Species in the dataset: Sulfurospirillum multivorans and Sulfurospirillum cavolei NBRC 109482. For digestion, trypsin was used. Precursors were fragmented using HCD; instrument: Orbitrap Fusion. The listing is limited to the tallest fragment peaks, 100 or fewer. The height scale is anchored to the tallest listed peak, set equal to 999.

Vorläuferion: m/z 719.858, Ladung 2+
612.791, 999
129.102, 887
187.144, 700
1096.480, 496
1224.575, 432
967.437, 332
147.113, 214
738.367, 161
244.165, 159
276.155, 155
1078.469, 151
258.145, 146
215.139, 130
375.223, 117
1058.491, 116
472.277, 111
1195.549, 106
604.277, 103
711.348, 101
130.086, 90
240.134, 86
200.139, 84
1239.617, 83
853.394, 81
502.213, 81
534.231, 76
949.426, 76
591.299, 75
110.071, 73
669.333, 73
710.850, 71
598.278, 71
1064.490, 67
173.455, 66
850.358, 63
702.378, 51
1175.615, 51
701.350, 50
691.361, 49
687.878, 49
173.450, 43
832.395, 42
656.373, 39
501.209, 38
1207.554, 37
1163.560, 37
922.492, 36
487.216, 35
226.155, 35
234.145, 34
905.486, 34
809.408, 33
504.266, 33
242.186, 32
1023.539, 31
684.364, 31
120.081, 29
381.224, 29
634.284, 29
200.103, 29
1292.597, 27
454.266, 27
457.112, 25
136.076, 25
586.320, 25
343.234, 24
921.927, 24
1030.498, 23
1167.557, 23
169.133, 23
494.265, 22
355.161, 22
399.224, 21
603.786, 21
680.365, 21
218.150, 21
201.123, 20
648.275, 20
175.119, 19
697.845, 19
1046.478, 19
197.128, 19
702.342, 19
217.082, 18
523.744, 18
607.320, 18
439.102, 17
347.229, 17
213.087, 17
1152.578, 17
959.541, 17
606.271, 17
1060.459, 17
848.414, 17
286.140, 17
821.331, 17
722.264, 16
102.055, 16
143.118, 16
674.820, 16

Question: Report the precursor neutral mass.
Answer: Neutral mass: 1437.701 Da; formula: (m/z − 1.00728) × 2.

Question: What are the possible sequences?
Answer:
1) TIKENDFSEVEK - 0.99

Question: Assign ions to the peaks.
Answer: imm. E = 102.055 | imm. F = 120.081 | y1-H2O = 129.102 | y1-NH3 = 130.086 | y1 = 147.113 | a2 = 187.144 | b2-H2O = 197.128 | b2 = 215.139 | internal-SE = 217.082 | internal-IK = 242.186 | y2-H2O = 258.145 | y2 = 276.155 | b3 = 343.234 | y3 = 375.223 | b4-H2O = 454.266 | b4 = 472.277 | internal-KEND = 487.216 | y4 = 504.266 | b9-H2O^2 = 523.744 | b5 = 586.320 | y5 = 591.299 | y10-H2O^2 = 603.786 | y10-NH3^2 = 604.277 | y10^2 = 612.791 | y11^2 = 669.333 | b6 = 701.350 | precursor-H2O^2 = 710.850 | precursor-NH3^2 = 711.348 | y6 = 738.367 | b7 = 848.414 | y7 = 853.394 | y8-H2O = 949.426 | y8 = 967.437 | b9-H2O = 1046.478 | b9 = 1064.490 | y9-H2O = 1078.469 | y9 = 1096.480 | b10 = 1163.560 | y10-NH3 = 1207.554 | y10 = 1224.575 | b11 = 1292.597

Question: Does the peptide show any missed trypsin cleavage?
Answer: Uncut after K3; total 1.

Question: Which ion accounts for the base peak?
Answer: What appears at m/z 612.791 is y10^2, namely the last 10 residues (KENDFSEVEK), charge 2+.

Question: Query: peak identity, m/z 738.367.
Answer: It is y6 at m/z 738.367: the last 6 residues (FSEVEK), charge 1+.

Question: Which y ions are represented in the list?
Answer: y1, y2, y3, y4, y5, y6, y7, y8, y9, y10 and y11.